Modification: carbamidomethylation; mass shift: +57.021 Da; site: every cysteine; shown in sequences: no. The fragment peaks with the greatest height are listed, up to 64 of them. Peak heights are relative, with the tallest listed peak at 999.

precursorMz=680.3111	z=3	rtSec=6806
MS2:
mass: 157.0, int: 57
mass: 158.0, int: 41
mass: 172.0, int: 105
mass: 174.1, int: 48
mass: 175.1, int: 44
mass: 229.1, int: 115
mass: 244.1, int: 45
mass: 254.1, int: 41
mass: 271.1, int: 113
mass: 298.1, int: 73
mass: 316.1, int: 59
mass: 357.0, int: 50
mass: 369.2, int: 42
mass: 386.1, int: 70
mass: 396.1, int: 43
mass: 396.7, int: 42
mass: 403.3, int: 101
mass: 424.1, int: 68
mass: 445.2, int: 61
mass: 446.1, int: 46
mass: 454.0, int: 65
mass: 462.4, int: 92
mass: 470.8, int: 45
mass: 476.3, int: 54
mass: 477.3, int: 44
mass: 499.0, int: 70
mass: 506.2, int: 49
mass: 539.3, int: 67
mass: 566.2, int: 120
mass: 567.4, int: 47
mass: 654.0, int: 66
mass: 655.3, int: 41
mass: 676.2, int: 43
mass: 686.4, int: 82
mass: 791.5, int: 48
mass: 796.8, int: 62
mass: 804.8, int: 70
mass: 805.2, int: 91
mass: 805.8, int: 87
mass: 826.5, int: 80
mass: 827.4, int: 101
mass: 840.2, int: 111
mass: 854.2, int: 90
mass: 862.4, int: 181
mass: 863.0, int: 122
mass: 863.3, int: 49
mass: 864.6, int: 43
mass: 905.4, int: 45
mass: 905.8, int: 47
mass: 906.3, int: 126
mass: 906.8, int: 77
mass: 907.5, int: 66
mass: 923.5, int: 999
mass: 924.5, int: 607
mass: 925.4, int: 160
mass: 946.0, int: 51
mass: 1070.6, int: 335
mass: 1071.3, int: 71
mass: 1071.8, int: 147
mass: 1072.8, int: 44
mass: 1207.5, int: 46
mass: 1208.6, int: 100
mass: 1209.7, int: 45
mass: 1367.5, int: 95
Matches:
* GGNSN[Deamidated]GALCHFPFLYNNR (low)
What each peak is:
157.0 y1-H2O
229.1 b3
271.1 y2-H2O
298.1 b4-H2O
316.1 b4
403.3 y3
462.4 y7++
476.3 b10-H2O++
566.2 y4
567.4 y4 13C
655.3 b8-NH3
805.2 y13++
826.5 y6
862.4 y14++
905.4 y7-H2O
905.8 y15++
923.5 y7
924.5 y7 13C
1070.6 y8
1207.5 y9
1367.5 y10

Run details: Material from Mus musculus was analysed. Digestion of the proteins employed trypsin. Fragment masses are of low resolution, good to about 0.5 m/z.